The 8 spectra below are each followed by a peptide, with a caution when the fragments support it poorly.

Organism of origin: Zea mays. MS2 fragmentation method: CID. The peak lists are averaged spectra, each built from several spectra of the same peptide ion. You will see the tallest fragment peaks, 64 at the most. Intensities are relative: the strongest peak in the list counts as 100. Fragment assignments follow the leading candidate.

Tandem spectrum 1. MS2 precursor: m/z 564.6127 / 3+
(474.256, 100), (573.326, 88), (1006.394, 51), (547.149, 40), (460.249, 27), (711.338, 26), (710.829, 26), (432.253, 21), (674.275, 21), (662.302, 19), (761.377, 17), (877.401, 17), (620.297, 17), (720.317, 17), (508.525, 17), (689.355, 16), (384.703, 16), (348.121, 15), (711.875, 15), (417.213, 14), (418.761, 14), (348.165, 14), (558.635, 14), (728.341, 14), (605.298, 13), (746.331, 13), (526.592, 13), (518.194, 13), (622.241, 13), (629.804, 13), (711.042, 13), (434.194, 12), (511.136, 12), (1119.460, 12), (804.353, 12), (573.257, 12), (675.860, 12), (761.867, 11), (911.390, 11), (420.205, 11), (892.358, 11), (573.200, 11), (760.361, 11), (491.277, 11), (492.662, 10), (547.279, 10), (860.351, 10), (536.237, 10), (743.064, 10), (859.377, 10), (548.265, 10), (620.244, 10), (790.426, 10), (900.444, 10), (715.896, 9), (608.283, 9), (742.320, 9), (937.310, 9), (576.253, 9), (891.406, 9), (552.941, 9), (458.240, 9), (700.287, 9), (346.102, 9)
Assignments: y4 (474.256), y5 (573.326), y11++ (573.257), b5 (460.249), b6 (547.279), b7 (662.302), b11 (1006.394), b12 (1119.460), y15-H2O++ (728.341), a5 (432.253)
Call: FAGAISDGGDDIVLEGR
How sure: 90%
Formula: C72H114N20O27 | Calculated mass: 1690.8162 Da | Residues whose order the peaks leave open: F1-I5, G8-D11, L14-R17

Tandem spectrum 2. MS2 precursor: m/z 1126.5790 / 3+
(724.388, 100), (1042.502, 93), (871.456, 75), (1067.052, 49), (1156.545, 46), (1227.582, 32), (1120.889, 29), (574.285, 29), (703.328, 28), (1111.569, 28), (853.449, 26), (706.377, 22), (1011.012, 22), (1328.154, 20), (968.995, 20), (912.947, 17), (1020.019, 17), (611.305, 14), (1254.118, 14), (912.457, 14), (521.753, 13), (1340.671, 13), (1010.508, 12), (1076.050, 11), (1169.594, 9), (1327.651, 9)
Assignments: y5 (574.285), y6 (703.328), y9 (1042.502), y9++ (521.753), y10 (1156.545), y11 (1227.582), y12 (1340.671), y23++ (1254.118), y24++ (1327.651), b6 (611.305), b7 (724.388), b8 (871.456), b7-H2O (706.377), b8-H2O (853.449), parent-NH3+++ (1120.889), y24++ 13C (1328.154)
Call: GQNPLTIFPSQVSDPEIITIANPEIEGLDNR
How sure: 90%
Formula: C148H237N39O51 | Calculated mass: 3376.7151 Da | Residues whose order the peaks leave open: G1-T6, P9-T19, P23-I25, G27-R31

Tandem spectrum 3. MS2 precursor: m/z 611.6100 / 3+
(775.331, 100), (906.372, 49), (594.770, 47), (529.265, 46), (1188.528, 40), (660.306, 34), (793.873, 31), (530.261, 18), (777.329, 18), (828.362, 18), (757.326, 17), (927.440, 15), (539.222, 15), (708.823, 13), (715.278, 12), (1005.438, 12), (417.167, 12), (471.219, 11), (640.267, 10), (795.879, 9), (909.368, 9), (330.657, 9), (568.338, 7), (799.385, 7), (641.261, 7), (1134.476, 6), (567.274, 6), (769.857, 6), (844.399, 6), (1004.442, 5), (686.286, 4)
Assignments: y4 (529.265), y5 (660.306), y5++ (330.657), y6 (775.331), y7 (906.372), y8 (1005.438), y9 (1134.476), b8 (828.362), b9 (927.440), y6-H2O (757.326), b6-NH3 (567.274), y4 13C (530.261)
Call: GAIQDVDEVMDMEQPR
How sure: 90%
Formula: C74H121N21O29S2 | Calculated mass: 1831.8080 Da | Residues whose order the peaks leave open: G1-D7, E13-R16

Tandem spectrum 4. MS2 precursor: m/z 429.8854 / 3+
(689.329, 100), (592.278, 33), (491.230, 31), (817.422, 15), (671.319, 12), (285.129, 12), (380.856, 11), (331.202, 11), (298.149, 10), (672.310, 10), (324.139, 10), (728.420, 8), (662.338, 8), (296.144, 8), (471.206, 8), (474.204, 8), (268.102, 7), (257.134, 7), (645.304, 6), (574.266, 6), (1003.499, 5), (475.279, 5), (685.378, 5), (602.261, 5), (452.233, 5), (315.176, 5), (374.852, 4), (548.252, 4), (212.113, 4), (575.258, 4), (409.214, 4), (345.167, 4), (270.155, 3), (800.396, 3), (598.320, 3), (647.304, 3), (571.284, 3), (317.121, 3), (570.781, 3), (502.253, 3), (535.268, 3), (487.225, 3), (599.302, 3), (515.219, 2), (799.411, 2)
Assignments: y3 (331.202), y4 (491.230), y5 (592.278), y6 (689.329), y6++ (345.167), y7 (817.422), y7++ (409.214), y8 (1003.499), y8++ (502.253), y9++ (570.781), y9+++ (380.856), b2 (285.129), b3 (471.206), b4 (599.302), y4-NH3 (474.204), y5-H2O (574.266), y5-NH3 (575.258), y6-H2O (671.319), y6-NH3 (672.310), y7-H2O (799.411), y7-NH3 (800.396), b9-H2O++ (548.252), a2 (257.134), int. HW-CO (296.144), int. WK (315.176), int. C[Carbamidomethyl]GV (317.121), int. HW (324.139), int. HWK (452.233), int. KPTC[Carbamidomethyl] (487.225), int. PTC[Carbamidomethyl]GV (515.219), y9++ 13C (571.284)
Call: FHWKPTC[Carbamidomethyl]GVR
How sure: 99%
Formula: C59H86N18O13S | Calculated mass: 1286.6342 Da | Residues whose order the peaks leave open: G8-R10

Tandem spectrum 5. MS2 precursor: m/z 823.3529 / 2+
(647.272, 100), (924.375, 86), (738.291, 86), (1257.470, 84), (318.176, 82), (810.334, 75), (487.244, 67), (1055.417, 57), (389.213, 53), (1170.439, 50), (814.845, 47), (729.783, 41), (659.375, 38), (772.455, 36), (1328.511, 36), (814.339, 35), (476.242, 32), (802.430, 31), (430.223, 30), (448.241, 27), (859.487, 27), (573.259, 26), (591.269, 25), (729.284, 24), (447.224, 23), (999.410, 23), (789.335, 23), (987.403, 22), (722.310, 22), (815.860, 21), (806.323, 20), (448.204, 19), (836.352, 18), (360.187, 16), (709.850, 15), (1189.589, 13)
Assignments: y4 (430.223), y5 (487.244), y6 (647.272), y7 (810.334), y8 (924.375), y9 (1055.417), y10 (1170.439), y11 (1257.470), y12 (1328.511), y13++ (738.291), b3 (318.176), b4 (389.213), b5 (476.242), b6 (591.269), b7 (722.310), b8 (836.352), b9 (999.410), y13-H2O++ (729.284), y13-NH3++ (729.783), b6-H2O (573.259), parent-H2O++ (814.339), parent-H2O++ 13C (814.845)
Call: GLFASDMNYC[Carbamidomethyl]GPDAK
How sure: 99%
Formula: C70H104N18O24S2 | Calculated mass: 1644.6912 Da | Residues whose order the peaks leave open: G1-L2, P12-K15

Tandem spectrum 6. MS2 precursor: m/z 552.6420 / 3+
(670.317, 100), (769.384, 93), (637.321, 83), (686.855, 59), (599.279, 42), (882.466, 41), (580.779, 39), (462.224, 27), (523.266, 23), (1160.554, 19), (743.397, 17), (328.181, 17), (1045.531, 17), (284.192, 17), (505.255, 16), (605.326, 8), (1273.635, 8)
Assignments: y4 (462.224), y5 (599.279), y6 (670.317), y7 (769.384), y8 (882.466), y9 (1045.531), y9++ (523.266), y10 (1160.554), y10++ (580.779), y11 (1273.635), y11++ (637.321), y12++ (686.855), y13++ (743.397), b3 (284.192), int. VLD (328.181), int. LDYL (505.255)
Call: GLIVLDYLVAHGTER
How sure: 99%
Formula: C75H122N20O22 | Calculated mass: 1654.9043 Da | Residues whose order the peaks leave open: G1-L2, G12-R15

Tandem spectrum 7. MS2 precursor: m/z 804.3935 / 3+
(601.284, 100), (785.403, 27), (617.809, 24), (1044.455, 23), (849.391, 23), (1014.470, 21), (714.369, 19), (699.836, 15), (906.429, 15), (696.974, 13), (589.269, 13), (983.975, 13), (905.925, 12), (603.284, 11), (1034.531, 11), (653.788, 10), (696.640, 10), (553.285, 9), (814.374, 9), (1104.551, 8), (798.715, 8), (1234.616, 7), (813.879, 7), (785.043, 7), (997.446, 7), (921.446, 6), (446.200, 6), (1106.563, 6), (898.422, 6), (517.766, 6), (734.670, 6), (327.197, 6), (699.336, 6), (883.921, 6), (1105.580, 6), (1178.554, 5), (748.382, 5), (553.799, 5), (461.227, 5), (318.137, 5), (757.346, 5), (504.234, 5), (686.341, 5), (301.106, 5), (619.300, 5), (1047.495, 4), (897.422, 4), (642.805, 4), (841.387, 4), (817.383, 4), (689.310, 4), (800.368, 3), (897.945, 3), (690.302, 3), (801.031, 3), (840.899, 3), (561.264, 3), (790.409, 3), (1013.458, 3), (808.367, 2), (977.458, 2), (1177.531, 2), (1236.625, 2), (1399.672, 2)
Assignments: y4 (504.234), y5 (601.284), y6 (714.369), y7 (785.403), y9 (1014.470), y10 (1177.531), y10++ (589.269), y11++ (653.788), y12++ (689.310), y18++ (1047.495), b4 (446.200), b7 (808.367), b8 (921.446), b8++ (461.227), b9 (1034.531), b9++ (517.766), b10 (1105.580), b10++ (553.285), b11 (1234.616), b11++ (617.809), b12++ (699.336), b14++ (813.879), b15++ (849.391), b16++ (905.925), y9-NH3 (997.446), b16-NH3++ (897.422), parent-NH3+++ (798.715), int. NN[Deamidated]A (301.106), b14++ 13C (814.374), b16++ 13C (906.429)
Call: GM[Oxidation]LQPHQIIAEYNN[Deamidated]AIPEAER
How sure: 70%
Runners-up: GM[Oxidation]LQPHQIIAEYN[Deamidated]NAIPEAER (prob. 25%)

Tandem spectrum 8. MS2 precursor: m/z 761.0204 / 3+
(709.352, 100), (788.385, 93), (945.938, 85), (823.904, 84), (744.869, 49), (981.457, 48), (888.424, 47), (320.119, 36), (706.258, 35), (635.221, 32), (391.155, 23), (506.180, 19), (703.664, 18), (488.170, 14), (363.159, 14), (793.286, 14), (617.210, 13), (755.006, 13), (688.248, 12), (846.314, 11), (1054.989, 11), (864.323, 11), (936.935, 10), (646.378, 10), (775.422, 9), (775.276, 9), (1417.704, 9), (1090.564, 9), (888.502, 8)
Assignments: y5 (646.378), y6 (775.422), y7 (888.502), y9 (1090.564), y12 (1417.704), y12++ (709.352), y13++ (744.869), y14++ (788.385), y15++ (823.904), y16++ (888.424), y17++ (945.938), y18++ (981.457), y19++ (1054.989), y19+++ (703.664), b3 (320.119), b4 (391.155), b5 (506.180), b6 (635.221), b7 (706.258), b8 (793.286), b9 (864.323), y17-H2O++ (936.935), b5-H2O (488.170), b6-H2O (617.210), b7-H2O (688.248), b8-H2O (775.276), b9-H2O (846.314), a4 (363.159), parent-H2O+++ (755.006)
Call: GDFADEASAPTESDIEETLKR
How sure: 99%
Formula: C95H149N25O40 | Calculated mass: 2280.0394 Da | Residues whose order the peaks leave open: G1-D2, P10-E12, S13-D14, E17-R21